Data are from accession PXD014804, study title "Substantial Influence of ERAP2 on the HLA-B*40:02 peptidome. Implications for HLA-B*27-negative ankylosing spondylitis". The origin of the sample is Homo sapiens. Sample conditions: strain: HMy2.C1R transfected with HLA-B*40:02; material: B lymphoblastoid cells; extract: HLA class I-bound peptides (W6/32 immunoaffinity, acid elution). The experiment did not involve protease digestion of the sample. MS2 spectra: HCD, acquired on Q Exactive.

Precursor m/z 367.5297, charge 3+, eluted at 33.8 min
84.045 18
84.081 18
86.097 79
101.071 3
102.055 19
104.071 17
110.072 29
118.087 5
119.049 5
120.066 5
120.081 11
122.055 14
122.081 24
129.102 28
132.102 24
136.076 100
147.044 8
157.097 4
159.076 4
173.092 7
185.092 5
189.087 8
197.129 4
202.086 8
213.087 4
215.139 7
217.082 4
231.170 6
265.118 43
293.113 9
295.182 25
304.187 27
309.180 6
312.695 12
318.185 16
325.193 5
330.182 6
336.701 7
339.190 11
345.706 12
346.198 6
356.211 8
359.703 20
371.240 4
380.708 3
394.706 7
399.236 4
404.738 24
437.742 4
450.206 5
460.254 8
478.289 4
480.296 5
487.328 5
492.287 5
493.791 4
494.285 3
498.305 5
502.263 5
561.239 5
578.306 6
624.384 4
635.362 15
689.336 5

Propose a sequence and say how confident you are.
YEPSHGAKVL, near certain

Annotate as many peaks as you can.
136.08: Y immonium, 86.10: L/I immonium, 265.12: a2, 110.07: H immonium, 132.10: y1, 404.74: y8^2, 102.06: E immonium, 84.05: E-18 immonium, 84.08: K-17 immonium, 312.70: y6^2, 293.11: b2, 356.21: y7^2, 460.25: y9-18^2, 578.31: internal PSHGAK, 231.17: y2, 487.33: y5, 185.09: internal PS, 624.38: y6, 157.10: internal PS-28

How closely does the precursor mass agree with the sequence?
m/z calculated: 367.5293. Resulting error: +1.0 ppm.